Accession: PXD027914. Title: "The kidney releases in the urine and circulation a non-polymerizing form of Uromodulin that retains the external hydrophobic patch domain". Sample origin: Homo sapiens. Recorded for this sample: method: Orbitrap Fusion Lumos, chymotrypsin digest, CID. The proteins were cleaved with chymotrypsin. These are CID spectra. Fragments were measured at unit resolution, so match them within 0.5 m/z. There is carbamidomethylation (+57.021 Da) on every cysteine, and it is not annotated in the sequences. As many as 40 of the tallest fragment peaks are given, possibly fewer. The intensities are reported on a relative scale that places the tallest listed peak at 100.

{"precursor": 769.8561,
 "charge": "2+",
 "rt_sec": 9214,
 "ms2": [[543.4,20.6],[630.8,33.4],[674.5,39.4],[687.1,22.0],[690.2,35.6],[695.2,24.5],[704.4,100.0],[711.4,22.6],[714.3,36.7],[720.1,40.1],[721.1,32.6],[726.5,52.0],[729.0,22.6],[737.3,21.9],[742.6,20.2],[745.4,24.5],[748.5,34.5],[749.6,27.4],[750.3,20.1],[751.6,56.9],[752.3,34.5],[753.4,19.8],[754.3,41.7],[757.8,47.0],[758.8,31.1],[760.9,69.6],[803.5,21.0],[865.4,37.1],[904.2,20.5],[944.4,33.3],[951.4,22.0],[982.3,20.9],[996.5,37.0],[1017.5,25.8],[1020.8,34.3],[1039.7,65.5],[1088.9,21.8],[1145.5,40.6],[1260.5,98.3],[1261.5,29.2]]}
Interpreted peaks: 543.4 (b5) | 674.5 (b6) | 750.3 (y6) | 760.9 (precursor-H2O²⁺) | 865.4 (y7) | 996.5 (y8) | 1017.5 (b9) | 1145.5 (b10) | 1260.5 (b11) | 1261.5 (b11 iso1)
Rank 1: ETLAQMDDLQDFL
Conf.: secure, 99%
Alternatives: none close
Modifications: none
Molecular formula: C66H103N15O25S
Precursor error: +0.4 ppm
Matched intensity: 29%
Bonds covered: 6 of 12
From protein: Inter-alpha-trypsin inhibitor heavy chain H2 (ITIH2, P19823)
Order not fixed by the main ion series: E1-Q5, D8-L9, F12-L13